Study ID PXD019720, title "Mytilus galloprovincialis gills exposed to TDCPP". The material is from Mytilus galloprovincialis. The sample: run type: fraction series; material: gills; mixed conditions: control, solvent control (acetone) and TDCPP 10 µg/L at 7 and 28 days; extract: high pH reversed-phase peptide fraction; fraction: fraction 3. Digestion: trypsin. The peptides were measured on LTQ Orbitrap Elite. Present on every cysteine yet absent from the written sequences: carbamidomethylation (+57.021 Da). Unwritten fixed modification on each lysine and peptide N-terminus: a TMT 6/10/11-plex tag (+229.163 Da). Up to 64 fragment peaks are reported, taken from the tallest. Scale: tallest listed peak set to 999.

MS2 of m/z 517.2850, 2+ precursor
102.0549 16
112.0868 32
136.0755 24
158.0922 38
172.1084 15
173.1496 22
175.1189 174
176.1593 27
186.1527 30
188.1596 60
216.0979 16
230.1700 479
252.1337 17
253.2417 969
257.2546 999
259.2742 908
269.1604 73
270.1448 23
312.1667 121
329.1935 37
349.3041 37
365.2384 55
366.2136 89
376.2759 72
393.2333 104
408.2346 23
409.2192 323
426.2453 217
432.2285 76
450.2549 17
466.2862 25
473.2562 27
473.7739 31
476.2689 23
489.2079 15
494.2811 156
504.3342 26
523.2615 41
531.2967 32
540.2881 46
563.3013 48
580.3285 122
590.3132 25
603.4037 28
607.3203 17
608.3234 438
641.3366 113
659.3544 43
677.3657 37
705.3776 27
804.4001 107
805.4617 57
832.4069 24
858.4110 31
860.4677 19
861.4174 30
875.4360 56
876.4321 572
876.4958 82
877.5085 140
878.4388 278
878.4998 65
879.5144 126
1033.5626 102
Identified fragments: 112.09 R-17 immonium, 136.08 Y immonium, 158.09 y1-17, 175.12 y1, 230.17 whole tag, 252.13 internal-PPG, 312.17 y3-17, 329.19 y3, 365.24 a1, 393.23 b1, 408.23 y4-18, 409.22 y4-17, 426.25 y4, 466.29 a2, 476.27 b2-18, 494.28 b2, 523.26 y5-17, 540.29 y5, 580.33 a3, 590.31 b3-18, 608.32 b3, 641.34 y6, 705.38 b4, 1033.56 prec
Rank 1: YTNPPGR
How sure: confident, 99%
Runners-up: nothing close
Modifications: only the fixed ones
Molecular formula: C43[13C]4H73N12[15N]O13
Matched intensity: 34%
Bond coverage: 5 of 6
Precursor neutral mass: 1032.555 Da
Residues whose order the peaks leave open: P5-G6